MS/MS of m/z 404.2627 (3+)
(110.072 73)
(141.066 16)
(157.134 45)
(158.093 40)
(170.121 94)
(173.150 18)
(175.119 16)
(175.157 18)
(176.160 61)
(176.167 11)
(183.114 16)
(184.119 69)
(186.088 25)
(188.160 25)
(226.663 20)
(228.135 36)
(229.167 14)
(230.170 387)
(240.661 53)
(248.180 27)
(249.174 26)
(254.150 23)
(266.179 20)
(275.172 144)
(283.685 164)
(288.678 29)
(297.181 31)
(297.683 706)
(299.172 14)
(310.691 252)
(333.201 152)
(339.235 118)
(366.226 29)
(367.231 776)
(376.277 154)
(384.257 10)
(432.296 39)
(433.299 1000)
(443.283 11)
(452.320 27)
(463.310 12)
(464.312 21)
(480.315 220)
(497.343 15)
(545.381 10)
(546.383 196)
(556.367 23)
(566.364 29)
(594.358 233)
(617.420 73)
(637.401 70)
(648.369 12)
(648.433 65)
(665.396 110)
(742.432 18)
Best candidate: [TMT6plex]-HLNALGK[TMT6plex]
P(correct): 0.99
Modified residues: a TMT 6/10/11-plex tag on the N-terminus and a TMT 6/10/11-plex tag on K7
Precursor error: +5.2 ppm
Backbone bonds with an ion: 6 of 6
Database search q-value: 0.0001
Protein match: Nucleolar pre-ribosomal-associated protein 1 (URB1, O60287)
Taxon: Homo sapiens
Stretches of unproven order: none
What each peak is:
y(1) 376.277
y(2) 433.299
y(3) 546.383
y(4) 617.420
b(1) 367.231
b(1)++ 184.119
b(2) 480.315
b(2)++ 240.661
b(3) 594.358
b(3)++ 297.683
b(4) 665.396
b(4)++ 333.201
b(3)-H2O++ 288.678
b(4)-NH3 648.369
a(1) 339.235
a(2) 452.320
a(3) 566.364
a(4) 637.401
int(NA-CO) 158.093
int(NA) 186.088
int(LN) 228.135
int(LNA) 299.172
imm(H) 110.072
cleaved tag 230.170

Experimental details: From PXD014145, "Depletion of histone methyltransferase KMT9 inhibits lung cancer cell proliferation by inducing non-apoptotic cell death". The sample analysed here came from Homo sapiens. The study asks what the histone methyltransferase KMT9 does in lung cancer cells. A549 lung adenocarcinoma cells were transfected with control siRNA or siRNA against KMT9alpha (4 replicates each), and proteomes were compared by TMT multiplexing alongside RNA-Seq and functional assays. Cells lysed in RapiGest/HEPES, reduced (DTT), alkylated (iodoacetamide), two-step trypsin digestion, iST desalting, TMT-10plex labelling, high-pH reversed-phase fractionation; nanoLC C18 on Q Exactive Plus, DDA top-10. Digestion enzyme: trypsin. How were the ions fragmented? By HCD.